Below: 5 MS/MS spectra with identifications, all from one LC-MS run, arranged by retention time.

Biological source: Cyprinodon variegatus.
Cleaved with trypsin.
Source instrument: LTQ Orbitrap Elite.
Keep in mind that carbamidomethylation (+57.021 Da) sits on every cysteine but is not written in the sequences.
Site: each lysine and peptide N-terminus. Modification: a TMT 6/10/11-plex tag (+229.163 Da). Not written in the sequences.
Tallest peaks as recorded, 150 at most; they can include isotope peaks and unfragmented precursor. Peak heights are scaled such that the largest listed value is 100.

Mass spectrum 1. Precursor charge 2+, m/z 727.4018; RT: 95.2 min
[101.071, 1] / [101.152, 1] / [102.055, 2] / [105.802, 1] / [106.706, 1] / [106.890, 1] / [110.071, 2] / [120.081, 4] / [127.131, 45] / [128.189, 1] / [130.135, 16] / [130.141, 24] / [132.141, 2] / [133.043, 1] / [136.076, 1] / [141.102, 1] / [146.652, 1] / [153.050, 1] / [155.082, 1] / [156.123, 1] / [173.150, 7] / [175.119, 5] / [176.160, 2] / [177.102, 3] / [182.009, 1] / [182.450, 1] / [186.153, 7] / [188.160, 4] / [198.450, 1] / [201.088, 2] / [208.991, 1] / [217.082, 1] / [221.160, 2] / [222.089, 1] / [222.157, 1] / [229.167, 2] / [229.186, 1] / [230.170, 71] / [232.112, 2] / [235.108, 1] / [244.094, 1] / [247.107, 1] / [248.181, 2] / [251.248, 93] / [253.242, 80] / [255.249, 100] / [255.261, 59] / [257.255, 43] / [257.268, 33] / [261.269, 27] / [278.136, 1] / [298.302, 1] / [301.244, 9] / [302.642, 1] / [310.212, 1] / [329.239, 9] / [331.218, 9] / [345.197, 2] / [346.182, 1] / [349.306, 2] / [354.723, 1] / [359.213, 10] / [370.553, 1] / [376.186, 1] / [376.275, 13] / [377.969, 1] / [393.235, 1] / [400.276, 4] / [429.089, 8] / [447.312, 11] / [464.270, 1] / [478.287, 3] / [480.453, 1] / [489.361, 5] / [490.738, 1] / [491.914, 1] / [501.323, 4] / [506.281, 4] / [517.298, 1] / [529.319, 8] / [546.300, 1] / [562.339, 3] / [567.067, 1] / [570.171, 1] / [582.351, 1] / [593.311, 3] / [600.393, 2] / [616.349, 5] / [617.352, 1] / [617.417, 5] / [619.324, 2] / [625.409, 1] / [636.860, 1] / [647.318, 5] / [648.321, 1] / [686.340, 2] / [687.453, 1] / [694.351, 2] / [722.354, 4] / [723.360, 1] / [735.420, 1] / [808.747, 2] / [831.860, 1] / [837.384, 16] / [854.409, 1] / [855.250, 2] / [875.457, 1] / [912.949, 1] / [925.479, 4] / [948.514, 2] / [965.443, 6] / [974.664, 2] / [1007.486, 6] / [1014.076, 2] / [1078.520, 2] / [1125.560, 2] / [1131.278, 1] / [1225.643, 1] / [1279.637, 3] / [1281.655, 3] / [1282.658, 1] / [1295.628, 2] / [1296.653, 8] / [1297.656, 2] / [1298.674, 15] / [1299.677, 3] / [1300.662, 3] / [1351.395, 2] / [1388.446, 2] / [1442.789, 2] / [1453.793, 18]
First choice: EFSEDQLK
Assignment confidence: 0.90
Mods: only the fixed ones
Elemental formula: C59[13C]8H106N12[15N]2O21
Monoisotopic mass: 1452.7866 Da
Matched intensity: 28%
Annotated peaks:
tag ion 230.170
reporter ion 127.131
reporter ion 130.141
precursor 1453.793
b5 837.384
reporter ion 130.135
y1 376.275
b1 359.213
a1 331.218
b6 965.443
y2 489.361
y3 617.417
imm F 120.081
b2 506.281
b4 722.354
b3 593.311
a2 478.287
b7 1078.520
y6 948.514
y3-NH3 600.393
imm E 102.055
imm Q 101.071
b4 isotope 723.360

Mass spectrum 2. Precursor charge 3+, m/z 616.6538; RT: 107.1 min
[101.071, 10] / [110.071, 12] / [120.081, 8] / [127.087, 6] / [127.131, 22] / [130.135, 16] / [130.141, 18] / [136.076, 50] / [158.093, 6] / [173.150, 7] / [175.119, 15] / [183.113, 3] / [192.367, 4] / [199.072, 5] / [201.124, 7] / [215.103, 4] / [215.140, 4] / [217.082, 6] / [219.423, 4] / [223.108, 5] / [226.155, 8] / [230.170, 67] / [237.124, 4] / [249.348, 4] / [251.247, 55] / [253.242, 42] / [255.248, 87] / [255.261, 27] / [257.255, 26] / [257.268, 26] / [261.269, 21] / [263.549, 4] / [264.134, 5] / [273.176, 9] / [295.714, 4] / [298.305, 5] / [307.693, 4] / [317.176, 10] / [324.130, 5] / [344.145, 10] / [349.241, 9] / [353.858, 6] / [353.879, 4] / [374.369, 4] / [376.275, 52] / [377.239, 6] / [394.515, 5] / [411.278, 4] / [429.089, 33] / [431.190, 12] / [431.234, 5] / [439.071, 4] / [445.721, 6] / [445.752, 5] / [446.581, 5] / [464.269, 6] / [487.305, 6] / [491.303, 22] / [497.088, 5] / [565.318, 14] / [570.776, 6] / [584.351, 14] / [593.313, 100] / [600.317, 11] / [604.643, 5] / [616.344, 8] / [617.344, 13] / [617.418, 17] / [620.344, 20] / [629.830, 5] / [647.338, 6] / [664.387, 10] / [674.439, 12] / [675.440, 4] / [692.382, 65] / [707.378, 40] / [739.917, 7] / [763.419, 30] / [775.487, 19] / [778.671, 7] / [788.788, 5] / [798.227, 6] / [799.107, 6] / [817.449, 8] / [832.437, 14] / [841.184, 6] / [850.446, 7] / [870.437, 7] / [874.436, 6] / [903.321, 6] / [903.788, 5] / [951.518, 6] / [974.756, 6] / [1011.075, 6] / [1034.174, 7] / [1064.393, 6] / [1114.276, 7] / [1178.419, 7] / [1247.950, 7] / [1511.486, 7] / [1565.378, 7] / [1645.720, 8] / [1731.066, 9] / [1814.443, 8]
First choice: FSEVASQYSEDK
Assignment confidence: 0.99
Mods: only the fixed ones
Elemental formula: C76[13C]8H128N16[15N]2O28
Monoisotopic mass: 1846.9355 Da
Matched intensity: 42%
Annotated peaks:
b3 593.313
tag ion 230.170
b4 692.382
y1 376.275
imm Y 136.076
y4 707.378
b5 763.419
reporter ion 127.131
y2 491.303
y3 620.344
reporter ion 130.141
reporter ion 130.135
b6-H2O 832.437
a3 565.318
imm Q 101.071
a4 664.387
a1 349.241
imm F 120.081
b6 850.446
y5 870.437
b1 377.239
b2 464.269

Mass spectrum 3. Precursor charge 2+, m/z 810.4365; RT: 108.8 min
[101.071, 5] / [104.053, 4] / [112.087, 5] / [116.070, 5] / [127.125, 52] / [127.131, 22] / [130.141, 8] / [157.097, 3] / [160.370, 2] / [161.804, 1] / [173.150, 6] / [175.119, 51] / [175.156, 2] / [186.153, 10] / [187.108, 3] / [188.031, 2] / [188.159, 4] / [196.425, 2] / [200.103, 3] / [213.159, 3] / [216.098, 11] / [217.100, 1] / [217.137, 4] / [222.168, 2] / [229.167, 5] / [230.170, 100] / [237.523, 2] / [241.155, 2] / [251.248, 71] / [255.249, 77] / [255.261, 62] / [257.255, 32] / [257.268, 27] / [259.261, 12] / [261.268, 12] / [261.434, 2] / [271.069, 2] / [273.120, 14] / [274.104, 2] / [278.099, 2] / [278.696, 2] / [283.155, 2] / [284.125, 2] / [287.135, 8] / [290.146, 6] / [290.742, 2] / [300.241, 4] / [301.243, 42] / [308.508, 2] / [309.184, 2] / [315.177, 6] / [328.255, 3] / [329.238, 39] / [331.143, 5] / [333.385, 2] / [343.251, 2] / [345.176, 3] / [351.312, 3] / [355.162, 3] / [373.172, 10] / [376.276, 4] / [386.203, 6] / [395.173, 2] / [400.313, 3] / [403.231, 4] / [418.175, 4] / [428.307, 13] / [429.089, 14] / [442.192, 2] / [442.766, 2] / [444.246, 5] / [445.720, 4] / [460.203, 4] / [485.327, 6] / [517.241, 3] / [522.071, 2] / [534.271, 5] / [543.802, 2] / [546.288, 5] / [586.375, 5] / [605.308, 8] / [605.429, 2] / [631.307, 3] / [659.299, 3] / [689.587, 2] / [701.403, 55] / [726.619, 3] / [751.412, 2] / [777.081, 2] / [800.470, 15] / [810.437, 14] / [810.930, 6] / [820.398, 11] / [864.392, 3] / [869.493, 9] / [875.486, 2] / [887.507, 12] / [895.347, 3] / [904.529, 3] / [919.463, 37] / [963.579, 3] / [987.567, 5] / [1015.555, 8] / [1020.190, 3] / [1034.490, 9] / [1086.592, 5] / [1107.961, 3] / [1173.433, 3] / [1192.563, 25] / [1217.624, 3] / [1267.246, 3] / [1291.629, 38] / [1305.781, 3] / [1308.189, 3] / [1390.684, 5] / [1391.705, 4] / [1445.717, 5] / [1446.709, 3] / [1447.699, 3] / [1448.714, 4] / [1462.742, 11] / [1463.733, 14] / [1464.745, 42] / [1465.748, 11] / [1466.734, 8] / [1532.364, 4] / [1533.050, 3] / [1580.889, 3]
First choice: VVGTDVSQAMIDR
Assignment confidence: 0.99
Mods: only the fixed ones
Elemental formula: C65[13C]4H119N18[15N]O23S
Monoisotopic mass: 1618.8551 Da
Matched intensity: 52%
Annotated peaks:
tag ion 230.170
b5 701.403
reporter ion 127.125
y1 175.119
a1 301.243
b1 329.238
y12 1291.629
y8 919.463
y11 1192.563
reporter ion 127.131
b6 800.470
y2-NH3 273.120
precursor^2+ 810.437
b2 428.307
b7 887.507
y7 820.398
VGTD internal 373.172
b7-H2O 869.493
y9 1034.490
b8 1015.555
y5 605.308
reporter ion 130.141
SQA internal 287.135
y2 290.146
y3-NH3 386.203
b3 485.327
imm R-NH3 112.087
b9 1086.592
b4 586.375
QAM internal 331.143
imm Q 101.071
y4 534.271
a8 987.567
imm M 104.053
y3 403.231
SQAM internal 418.175
a2 400.313
y4-NH3 517.241
GTD internal 274.104

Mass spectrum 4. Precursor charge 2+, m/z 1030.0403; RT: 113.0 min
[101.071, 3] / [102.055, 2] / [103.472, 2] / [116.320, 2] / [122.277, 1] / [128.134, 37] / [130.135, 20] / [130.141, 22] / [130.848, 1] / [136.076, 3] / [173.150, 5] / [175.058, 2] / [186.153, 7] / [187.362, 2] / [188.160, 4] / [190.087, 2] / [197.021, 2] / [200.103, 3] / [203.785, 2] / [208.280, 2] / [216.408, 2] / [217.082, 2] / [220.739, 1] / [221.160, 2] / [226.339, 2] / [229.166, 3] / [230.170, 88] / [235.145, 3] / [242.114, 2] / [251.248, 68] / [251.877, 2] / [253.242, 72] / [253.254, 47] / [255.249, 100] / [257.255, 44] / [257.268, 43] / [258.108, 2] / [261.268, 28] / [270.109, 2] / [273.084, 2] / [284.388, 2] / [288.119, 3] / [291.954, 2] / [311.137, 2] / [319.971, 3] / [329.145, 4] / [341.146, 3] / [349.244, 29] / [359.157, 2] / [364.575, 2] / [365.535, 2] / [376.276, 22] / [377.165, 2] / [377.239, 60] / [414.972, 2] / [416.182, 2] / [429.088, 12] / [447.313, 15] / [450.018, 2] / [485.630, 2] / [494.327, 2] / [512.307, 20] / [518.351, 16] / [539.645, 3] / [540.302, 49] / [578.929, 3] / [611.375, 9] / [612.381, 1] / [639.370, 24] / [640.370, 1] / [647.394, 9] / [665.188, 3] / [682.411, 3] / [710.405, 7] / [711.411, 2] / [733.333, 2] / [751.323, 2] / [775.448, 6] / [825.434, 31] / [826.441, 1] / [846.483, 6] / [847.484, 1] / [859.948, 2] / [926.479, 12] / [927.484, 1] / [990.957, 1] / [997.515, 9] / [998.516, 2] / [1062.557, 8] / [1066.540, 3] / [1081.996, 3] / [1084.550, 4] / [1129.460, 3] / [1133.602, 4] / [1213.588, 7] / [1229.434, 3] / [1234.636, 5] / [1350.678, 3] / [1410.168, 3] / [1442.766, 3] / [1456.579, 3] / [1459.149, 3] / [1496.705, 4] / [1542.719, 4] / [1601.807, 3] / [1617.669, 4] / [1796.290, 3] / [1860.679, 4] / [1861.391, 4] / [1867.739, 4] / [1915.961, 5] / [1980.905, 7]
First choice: FYVADTASEAQEAAK
Assignment confidence: 0.99
Mods: only the fixed ones
Elemental formula: C86[13C]8H145N19[15N]2O30
Monoisotopic mass: 2058.0675 Da
Matched intensity: 49%
Annotated peaks:
tag ion 230.170
b1 377.239
b2 540.302
reporter ion 128.134
b5 825.434
a1 349.244
b3 639.370
y1 376.276
reporter ion 130.141
a2 512.307
reporter ion 130.135
y3 518.351
y2 447.313
b6 926.479
a3 611.375
y4 647.394
b7 997.515
y8 1062.557
b9 1213.588
b4 710.405
y6 846.483
y5 775.448
y10 1234.636
b8 1084.550
y9 1133.602
EAQ internal 329.145
a4 682.411
imm Q 101.071
imm Y 136.076
ADT internal 288.119
b8-H2O 1066.540
b4 isotope 711.411
ADT-H2O internal 270.109
imm E 102.055
ADTA internal 359.157
EAQ-H2O internal 311.137
b7 isotope 998.516
b3 isotope 640.370
b5 isotope 826.441
y6 isotope 847.484
b6 isotope 927.484
a3 isotope 612.381

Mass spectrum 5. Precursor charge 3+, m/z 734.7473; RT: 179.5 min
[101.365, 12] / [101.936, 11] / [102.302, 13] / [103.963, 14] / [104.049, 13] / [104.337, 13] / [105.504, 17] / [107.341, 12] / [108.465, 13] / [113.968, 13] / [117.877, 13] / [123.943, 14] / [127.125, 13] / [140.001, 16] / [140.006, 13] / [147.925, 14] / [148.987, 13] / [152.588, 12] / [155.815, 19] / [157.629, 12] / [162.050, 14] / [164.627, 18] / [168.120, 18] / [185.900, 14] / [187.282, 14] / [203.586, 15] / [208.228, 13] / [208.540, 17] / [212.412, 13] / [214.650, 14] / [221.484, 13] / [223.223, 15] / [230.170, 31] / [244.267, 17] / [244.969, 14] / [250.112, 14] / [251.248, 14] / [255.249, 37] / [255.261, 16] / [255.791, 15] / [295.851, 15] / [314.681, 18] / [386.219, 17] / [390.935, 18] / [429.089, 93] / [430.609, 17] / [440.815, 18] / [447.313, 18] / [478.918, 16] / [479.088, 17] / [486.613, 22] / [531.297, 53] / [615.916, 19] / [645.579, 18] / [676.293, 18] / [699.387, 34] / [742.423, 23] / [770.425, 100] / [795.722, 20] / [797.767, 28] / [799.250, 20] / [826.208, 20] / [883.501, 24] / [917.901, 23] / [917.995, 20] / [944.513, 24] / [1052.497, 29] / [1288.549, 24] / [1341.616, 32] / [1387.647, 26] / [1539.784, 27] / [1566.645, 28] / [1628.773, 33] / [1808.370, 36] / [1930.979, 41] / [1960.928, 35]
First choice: SDVPAALLSEATEELAK
Assignment confidence: 0.90
Mods: only the fixed ones
Elemental formula: C91[13C]8H166N20[15N]2O33
Monoisotopic mass: 2201.2197 Da
Matched intensity: 17%
Annotated peaks:
b6 770.425
b3 531.297
b5 699.387
tag ion 230.170
b7 883.501
y2 447.313
reporter ion 127.125